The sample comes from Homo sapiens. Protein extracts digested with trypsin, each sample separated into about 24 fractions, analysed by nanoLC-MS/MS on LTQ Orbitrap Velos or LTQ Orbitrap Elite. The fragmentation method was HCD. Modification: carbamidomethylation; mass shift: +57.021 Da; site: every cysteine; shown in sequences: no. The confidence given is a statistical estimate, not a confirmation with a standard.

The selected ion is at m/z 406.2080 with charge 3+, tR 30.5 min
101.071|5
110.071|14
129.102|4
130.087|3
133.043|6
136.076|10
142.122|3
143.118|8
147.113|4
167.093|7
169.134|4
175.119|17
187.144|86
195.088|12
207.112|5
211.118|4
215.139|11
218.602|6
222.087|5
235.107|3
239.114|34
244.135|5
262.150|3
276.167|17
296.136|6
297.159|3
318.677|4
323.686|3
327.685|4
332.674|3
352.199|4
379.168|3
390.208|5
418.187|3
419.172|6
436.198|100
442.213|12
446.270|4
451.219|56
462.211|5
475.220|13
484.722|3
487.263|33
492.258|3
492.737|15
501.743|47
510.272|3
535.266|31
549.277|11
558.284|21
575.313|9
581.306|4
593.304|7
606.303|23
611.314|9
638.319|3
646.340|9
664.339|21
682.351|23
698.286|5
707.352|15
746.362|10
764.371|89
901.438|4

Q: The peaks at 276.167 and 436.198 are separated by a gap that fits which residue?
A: Between the peaks lies a gap of 160.031, matching cysteine (C) with carbamidomethylation, for which the residue mass is 160.031.

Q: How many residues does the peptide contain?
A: Its length is 11 residues.

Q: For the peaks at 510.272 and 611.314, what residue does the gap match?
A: The gap equals 101.042 and corresponds to threonine (T), which has a residue mass of 101.048.

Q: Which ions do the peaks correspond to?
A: 436.198 (y3) | 764.371 (y7) | 187.144 (a2) | 451.219 (y8(2+)) | 501.743 (y9(2+)) | 239.114 (int(TH)) | 535.266 (y4) | 606.303 (y5) | 682.351 (b7) | 558.284 (y10(2+)) | 664.339 (b7-18) | 276.167 (y2) | 175.119 (y1) | 492.737 (y9-18(2+)) | 707.352 (y6) | 110.071 (imm. H) | 195.088 (int(HG)) | 442.213 (y8-18(2+)) | 215.139 (b2) | 549.277 (y10-18(2+)) | 746.362 (y7-18) | 611.314 (b6) | 167.093 (int(HG-28)) | 593.304 (b6-18) | 218.602 (y3(2+)) | 296.136 (int(THG)) | 133.043 (imm. C(cam)) | 419.172 (y3-17) | 352.199 (int(LTH)) | 901.438 (y8) | 211.118 (int(TH-28)) | 332.674 (b7-18(2+)) | 418.187 (y3-18) | 510.272 (b5) | 492.258 (b5-18) | 297.159 (b6-18(2+))

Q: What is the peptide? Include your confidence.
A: TLTHGTAVCTR (prob. 0.99)